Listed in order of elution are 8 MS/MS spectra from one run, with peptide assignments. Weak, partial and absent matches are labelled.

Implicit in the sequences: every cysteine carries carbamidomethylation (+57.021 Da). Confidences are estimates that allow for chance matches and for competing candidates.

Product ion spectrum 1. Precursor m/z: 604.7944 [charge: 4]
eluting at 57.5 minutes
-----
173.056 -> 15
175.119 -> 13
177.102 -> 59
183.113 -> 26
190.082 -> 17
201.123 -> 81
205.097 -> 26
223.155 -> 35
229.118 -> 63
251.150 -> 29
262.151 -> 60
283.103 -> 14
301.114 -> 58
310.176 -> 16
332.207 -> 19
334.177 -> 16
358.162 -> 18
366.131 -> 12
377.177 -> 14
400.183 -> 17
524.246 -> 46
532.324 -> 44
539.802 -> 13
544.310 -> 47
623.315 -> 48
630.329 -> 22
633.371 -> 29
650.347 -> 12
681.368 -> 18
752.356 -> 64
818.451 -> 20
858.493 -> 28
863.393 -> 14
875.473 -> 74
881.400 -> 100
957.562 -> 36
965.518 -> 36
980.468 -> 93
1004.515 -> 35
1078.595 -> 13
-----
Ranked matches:
  THYNLTAPTVKFDETTGDYSR (0.60)
Fragment matches:
-----
173.056 -> 15 <?>
175.119 -> 13 <y1>
177.102 -> 59 <?>
183.113 -> 26 <?>
190.082 -> 17 <?>
201.123 -> 81 <?>
205.097 -> 26 <?>
223.155 -> 35 <?>
229.118 -> 63 <?>
251.150 -> 29 <?>
262.151 -> 60 <y2>
283.103 -> 14 <?>
301.114 -> 58 <?>
310.176 -> 16 <?>
332.207 -> 19 <?>
334.177 -> 16 <?>
358.162 -> 18 <?>
366.131 -> 12 <?>
377.177 -> 14 <?>
400.183 -> 17 <y7^2>
524.246 -> 46 <?>
532.324 -> 44 <?>
539.802 -> 13 <?>
544.310 -> 47 <?>
623.315 -> 48 <?>
630.329 -> 22 <?>
633.371 -> 29 <?>
650.347 -> 12 <?>
681.368 -> 18 <?>
752.356 -> 64 <?>
818.451 -> 20 <?>
858.493 -> 28 <?>
863.393 -> 14 <?>
875.473 -> 74 <?>
881.400 -> 100 <b8-17>
957.562 -> 36 <?>
965.518 -> 36 <?>
980.468 -> 93 <?>
1004.515 -> 35 <?>
1078.595 -> 13 <?>
-----
Further peaks fit a co-eluting peptide: DGQVIGYLGQVHPQTAK, charge 3, m/z 604.32; its peaks: b2 173.06, b3 301.11, y5 544.31, y6 681.37, y9 965.52, y10 1078.60

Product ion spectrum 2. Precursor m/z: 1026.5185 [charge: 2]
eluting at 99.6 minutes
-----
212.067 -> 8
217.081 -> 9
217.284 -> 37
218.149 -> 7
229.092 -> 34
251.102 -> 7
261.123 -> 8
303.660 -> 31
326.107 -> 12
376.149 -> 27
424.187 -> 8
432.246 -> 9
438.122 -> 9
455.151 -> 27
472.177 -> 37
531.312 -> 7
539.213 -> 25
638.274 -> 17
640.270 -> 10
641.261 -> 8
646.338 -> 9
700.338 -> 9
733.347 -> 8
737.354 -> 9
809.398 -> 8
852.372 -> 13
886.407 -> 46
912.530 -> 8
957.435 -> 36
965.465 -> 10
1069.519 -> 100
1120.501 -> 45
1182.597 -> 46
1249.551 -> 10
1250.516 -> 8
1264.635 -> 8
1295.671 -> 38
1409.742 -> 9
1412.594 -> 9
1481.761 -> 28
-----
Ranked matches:
  NNNEVSVILPYYDVVDAK (0.99)
Modified residues: none; Precursor mass error: +0.6 ppm
Fragment matches:
-----
212.067 -> 8 <b2-17>
217.081 -> 9 <?>
217.284 -> 37 <?>
218.149 -> 7 <y2>
229.092 -> 34 <b2>
251.102 -> 7 <?>
261.123 -> 8 <internal PY>
303.660 -> 31 <?>
326.107 -> 12 <b3-17>
376.149 -> 27 <?>
424.187 -> 8 <internal PYY>
432.246 -> 9 <y4>
438.122 -> 9 <?>
455.151 -> 27 <b4-17>
472.177 -> 37 <b4>
531.312 -> 7 <y5>
539.213 -> 25 <internal PYYD>
638.274 -> 17 <?>
640.270 -> 10 <b6-18>
641.261 -> 8 <?>
646.338 -> 9 <y6>
700.338 -> 9 <?>
733.347 -> 8 <?>
737.354 -> 9 <internal PYYDVV>
809.398 -> 8 <y7>
852.372 -> 13 <?>
886.407 -> 46 <?>
912.530 -> 8 <?>
957.435 -> 36 <?>
965.465 -> 10 <?>
1069.519 -> 100 <y9>
1120.501 -> 45 <?>
1182.597 -> 46 <y10>
1249.551 -> 10 <?>
1250.516 -> 8 <?>
1264.635 -> 8 <?>
1295.671 -> 38 <y11>
1409.742 -> 9 <?>
1412.594 -> 9 <?>
1481.761 -> 28 <?>
-----

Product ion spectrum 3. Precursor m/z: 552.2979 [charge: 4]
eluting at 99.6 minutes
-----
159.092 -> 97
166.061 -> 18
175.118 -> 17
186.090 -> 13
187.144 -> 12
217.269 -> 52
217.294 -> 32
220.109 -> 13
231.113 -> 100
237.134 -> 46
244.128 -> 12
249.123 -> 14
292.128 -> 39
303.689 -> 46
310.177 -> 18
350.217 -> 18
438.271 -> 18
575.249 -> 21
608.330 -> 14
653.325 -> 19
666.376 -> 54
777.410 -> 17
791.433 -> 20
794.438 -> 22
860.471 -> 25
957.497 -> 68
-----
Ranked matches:
  EFIVHPINWLYQIDKYK (0.90)
Modified residues: none; Precursor mass error: +0.1 ppm
Fragment matches:
-----
159.092 -> 97 <imm W>
166.061 -> 18 <?>
175.118 -> 17 <?>
186.090 -> 13 <?>
187.144 -> 12 <?>
217.269 -> 52 <?>
217.294 -> 32 <?>
220.109 -> 13 <?>
231.113 -> 100 <?>
237.134 -> 46 <?>
244.128 -> 12 <?>
249.123 -> 14 <a2>
292.128 -> 39 <?>
303.689 -> 46 <?>
310.177 -> 18 <y2>
350.217 -> 18 <internal IVH>
438.271 -> 18 <y3>
575.249 -> 21 <?>
608.330 -> 14 <b5-18>
653.325 -> 19 <?>
666.376 -> 54 <y5>
777.410 -> 17 <y6-17>
791.433 -> 20 <?>
794.438 -> 22 <y6>
860.471 -> 25 <?>
957.497 -> 68 <y7>
-----

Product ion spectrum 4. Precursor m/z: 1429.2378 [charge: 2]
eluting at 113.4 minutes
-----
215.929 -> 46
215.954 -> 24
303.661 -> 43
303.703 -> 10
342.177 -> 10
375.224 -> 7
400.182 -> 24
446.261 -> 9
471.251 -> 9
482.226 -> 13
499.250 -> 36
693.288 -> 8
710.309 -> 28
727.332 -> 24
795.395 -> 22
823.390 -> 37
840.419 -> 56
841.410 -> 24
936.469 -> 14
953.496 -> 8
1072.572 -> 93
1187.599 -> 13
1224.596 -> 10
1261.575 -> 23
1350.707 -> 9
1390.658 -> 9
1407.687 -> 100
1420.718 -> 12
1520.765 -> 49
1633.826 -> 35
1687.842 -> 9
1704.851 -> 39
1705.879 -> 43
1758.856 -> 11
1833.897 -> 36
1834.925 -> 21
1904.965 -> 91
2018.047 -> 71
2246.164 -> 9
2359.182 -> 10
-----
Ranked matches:
  AVDNVNNIIAEALIGYDVRDQQAIDK (0.90)
Modified residues: none; Precursor mass error: -0.2 ppm
Fragment matches:
-----
215.929 -> 46 <?>
215.954 -> 24 <?>
303.661 -> 43 <?>
303.703 -> 10 <?>
342.177 -> 10 <internal NNI>
375.224 -> 7 <y3>
400.182 -> 24 <b4>
446.261 -> 9 <y4>
471.251 -> 9 <a5>
482.226 -> 13 <b5-17>
499.250 -> 36 <b5>
693.288 -> 8 <?>
710.309 -> 28 <b7-17>
727.332 -> 24 <b7>
795.395 -> 22 <?>
823.390 -> 37 <b8-17>
840.419 -> 56 <b8>
841.410 -> 24 <?>
936.469 -> 14 <b9-17>
953.496 -> 8 <b9>
1072.572 -> 93 <y9>
1187.599 -> 13 <y10>
1224.596 -> 10 <?>
1261.575 -> 23 <?>
1350.707 -> 9 <?>
1390.658 -> 9 <y12-17>
1407.687 -> 100 <y12>
1420.718 -> 12 <precursor-17^2>
1520.765 -> 49 <y13>
1633.826 -> 35 <?>
1687.842 -> 9 <?>
1704.851 -> 39 <?>
1705.879 -> 43 <?>
1758.856 -> 11 <?>
1833.897 -> 36 <?>
1834.925 -> 21 <?>
1904.965 -> 91 <y17>
2018.047 -> 71 <y18>
2246.164 -> 9 <?>
2359.182 -> 10 <?>
-----

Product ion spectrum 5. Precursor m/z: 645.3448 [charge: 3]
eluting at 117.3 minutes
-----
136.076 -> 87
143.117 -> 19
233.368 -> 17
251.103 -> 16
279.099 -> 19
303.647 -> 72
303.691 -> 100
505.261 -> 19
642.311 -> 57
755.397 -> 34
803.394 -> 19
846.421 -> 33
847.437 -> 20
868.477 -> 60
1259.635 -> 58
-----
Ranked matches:
  LGLDYLDLYLLHQAMR (0.90)
Modified residues: none; Precursor mass error: -0.3 ppm
Fragment matches:
-----
136.076 -> 87 <imm Y>
143.117 -> 19 <a2>
233.368 -> 17 <?>
251.103 -> 16 <internal DY-28>
279.099 -> 19 <internal DY>
303.647 -> 72 <?>
303.691 -> 100 <?>
505.261 -> 19 <y4>
642.311 -> 57 <y5>
755.397 -> 34 <y6>
803.394 -> 19 <?>
846.421 -> 33 <?>
847.437 -> 20 <?>
868.477 -> 60 <y7>
1259.635 -> 58 <y10>
-----

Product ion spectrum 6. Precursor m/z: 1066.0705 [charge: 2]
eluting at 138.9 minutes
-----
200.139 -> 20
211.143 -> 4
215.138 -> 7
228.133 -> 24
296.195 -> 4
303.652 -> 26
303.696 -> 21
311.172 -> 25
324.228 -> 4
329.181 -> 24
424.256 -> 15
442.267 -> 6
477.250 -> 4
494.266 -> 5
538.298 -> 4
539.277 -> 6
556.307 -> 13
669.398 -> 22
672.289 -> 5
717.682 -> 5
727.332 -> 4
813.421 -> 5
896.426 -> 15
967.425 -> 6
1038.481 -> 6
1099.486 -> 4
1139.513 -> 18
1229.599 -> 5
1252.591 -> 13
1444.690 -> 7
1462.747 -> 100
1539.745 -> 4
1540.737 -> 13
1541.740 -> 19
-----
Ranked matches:
  NLTLNIPIITAAMDTVTDSK (0.90)
Modified residues: none; Precursor mass error: +1.0 ppm
Fragment matches:
-----
200.139 -> 20 <a2>
211.143 -> 4 <internal IP>
215.138 -> 7 <internal LT>
228.133 -> 24 <b2>
296.195 -> 4 <?>
303.652 -> 26 <?>
303.696 -> 21 <?>
311.172 -> 25 <b3-18>
324.228 -> 4 <internal IPI>
329.181 -> 24 <b3>
424.256 -> 15 <b4-18>
442.267 -> 6 <b4>
477.250 -> 4 <?>
494.266 -> 5 <?>
538.298 -> 4 <b5-18>
539.277 -> 6 <b5-17>
556.307 -> 13 <b5>
669.398 -> 22 <b6>
672.289 -> 5 <?>
717.682 -> 5 <?>
727.332 -> 4 <?>
813.421 -> 5 <?>
896.426 -> 15 <?>
967.425 -> 6 <y9>
1038.481 -> 6 <y10>
1099.486 -> 4 <?>
1139.513 -> 18 <y11>
1229.599 -> 5 <?>
1252.591 -> 13 <y12>
1444.690 -> 7 <?>
1462.747 -> 100 <y14>
1539.745 -> 4 <?>
1540.737 -> 13 <?>
1541.740 -> 19 <?>
-----

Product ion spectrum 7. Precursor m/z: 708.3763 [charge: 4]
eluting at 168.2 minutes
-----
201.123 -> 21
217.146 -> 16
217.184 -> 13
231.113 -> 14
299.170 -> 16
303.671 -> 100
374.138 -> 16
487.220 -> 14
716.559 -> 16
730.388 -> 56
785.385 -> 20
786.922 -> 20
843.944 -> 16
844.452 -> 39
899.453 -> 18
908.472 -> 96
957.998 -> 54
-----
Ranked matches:
  EFDLLNALVENINQVMTREELLAR (0.60)
Fragment matches:
-----
201.123 -> 21 <?>
217.146 -> 16 <?>
217.184 -> 13 <?>
231.113 -> 14 <internal VM>
299.170 -> 16 <internal LNA>
303.671 -> 100 <?>
374.138 -> 16 <?>
487.220 -> 14 <?>
716.559 -> 16 <?>
730.388 -> 56 <y12^2>
785.385 -> 20 <?>
786.922 -> 20 <y13^2>
843.944 -> 16 <y14^2>
844.452 -> 39 <?>
899.453 -> 18 <?>
908.472 -> 96 <y15^2>
957.998 -> 54 <y16^2>
-----

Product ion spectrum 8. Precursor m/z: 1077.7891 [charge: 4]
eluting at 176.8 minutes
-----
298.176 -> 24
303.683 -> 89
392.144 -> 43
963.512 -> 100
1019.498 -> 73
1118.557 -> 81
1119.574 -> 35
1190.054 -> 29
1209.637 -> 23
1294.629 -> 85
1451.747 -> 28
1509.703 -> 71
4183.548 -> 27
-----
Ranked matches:
  DFLDTGLKEVFEDVLPISNFTDTMELEFVGYELKEPK (0.60)
Fragment matches:
-----
298.176 -> 24 <internal PIS>
303.683 -> 89 <?>
392.144 -> 43 <internal FED>
963.512 -> 100 <y8>
1019.498 -> 73 <b9>
1118.557 -> 81 <b10>
1119.574 -> 35 <?>
1190.054 -> 29 <?>
1209.637 -> 23 <y10>
1294.629 -> 85 <?>
1451.747 -> 28 <y12>
1509.703 -> 71 <b13>
4183.548 -> 27 <?>
-----

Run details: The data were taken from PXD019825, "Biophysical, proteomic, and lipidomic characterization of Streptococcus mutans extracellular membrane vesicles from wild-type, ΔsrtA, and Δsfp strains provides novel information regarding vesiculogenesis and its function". Source organism: Streptococcus mutans serotype C. Conditions of this sample: material: cytoplasmic membrane; medium: Terleckyj defined medium; genotype: wild type. Proteins were digested with trypsin. The measurements were made on Q Exactive HF.